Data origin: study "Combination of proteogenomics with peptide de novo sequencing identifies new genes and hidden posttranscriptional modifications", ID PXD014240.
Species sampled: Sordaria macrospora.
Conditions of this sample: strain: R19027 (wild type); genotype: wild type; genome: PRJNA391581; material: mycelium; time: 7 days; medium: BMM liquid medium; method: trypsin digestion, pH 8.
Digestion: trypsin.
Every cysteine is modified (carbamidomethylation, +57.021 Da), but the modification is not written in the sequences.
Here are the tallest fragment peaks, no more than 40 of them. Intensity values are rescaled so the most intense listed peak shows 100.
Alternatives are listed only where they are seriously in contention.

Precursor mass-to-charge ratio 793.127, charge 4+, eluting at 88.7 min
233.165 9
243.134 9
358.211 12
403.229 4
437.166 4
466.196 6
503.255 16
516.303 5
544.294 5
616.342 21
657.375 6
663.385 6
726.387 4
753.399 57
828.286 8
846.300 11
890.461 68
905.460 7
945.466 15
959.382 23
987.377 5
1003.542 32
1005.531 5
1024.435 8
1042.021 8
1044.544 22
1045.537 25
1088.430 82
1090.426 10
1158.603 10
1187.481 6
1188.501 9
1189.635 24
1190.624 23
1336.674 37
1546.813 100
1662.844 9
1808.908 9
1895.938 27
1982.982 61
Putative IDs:
- TGGN(deam)GHM(ox)SSLEVSSFDPLFWLHHINVDR | 0.85
- anything else | 0.15
Chemical formula: C140H205N39O44S | Intensity explained: 77% | Bond coverage: 14 of 27 | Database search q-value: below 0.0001 | Organism: Sordaria macrospora | Measured neutral mass: 3168.479 Da | Residues whose order the peaks leave open: T1-S9, F15-D16, P17-L18, N25-R28
Matched peaks:
243.134  int. LE
358.211  int. PLF
437.166  int. SSFD
503.255  y4
544.294  int. PLFW
616.342  y5
657.375  int. PLFWL
753.399  y6
828.286  b9-H2O
846.300  b9
890.461  y7
959.382  b10
1003.542  y8
1024.435  b11-CH4SO
1088.430  b11
1187.481  b12
1189.635  y9
1336.674  y10
1546.813  y12
1808.908  y14
1895.938  y15
1982.982  y16